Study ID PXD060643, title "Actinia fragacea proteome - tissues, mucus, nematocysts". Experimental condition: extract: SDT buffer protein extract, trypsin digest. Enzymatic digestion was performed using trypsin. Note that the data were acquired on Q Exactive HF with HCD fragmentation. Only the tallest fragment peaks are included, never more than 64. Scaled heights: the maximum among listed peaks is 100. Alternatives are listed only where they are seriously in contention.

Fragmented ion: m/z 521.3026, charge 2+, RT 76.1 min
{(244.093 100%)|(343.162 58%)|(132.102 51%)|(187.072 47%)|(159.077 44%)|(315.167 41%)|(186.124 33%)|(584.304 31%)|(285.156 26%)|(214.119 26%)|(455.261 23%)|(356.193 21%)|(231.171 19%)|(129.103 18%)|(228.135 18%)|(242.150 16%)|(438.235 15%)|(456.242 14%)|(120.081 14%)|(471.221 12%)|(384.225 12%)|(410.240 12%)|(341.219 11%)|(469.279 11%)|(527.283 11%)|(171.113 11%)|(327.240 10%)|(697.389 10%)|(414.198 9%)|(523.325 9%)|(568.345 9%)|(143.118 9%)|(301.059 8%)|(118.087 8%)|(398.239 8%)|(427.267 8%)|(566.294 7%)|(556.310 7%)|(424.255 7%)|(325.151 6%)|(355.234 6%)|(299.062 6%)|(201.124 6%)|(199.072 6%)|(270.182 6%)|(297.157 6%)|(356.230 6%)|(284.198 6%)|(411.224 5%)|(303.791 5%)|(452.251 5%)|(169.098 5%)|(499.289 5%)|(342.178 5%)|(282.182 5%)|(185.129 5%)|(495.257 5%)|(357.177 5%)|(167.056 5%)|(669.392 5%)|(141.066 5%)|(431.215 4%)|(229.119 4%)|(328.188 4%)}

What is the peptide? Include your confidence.
DAGVIAGINVL
Posterior probability: 0.99

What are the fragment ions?
132.102  y1+
143.118  internal GI-CO
159.077  a2+
171.113  internal GI
185.129  internal IA
186.124  internal NV-CO
187.072  b2+
214.119  internal NV
228.135  internal IN
231.171  y2+
242.150  internal IAG
244.093  b3+
270.182  internal GVI
284.198  internal VIA
285.156  internal GIN
315.167  a4+
325.151  b4-H2O+
328.188  y3-NH3+
341.219  internal AGVI
343.162  b4+
355.234  internal IAGI
356.193  internal AGIN
384.225  internal GINV
438.235  b5-H2O+
456.242  b5+
499.289  a6+
527.283  b6+
556.310  a7+
566.294  b7-H2O+
584.304  b7+
669.392  a8+
697.389  b8+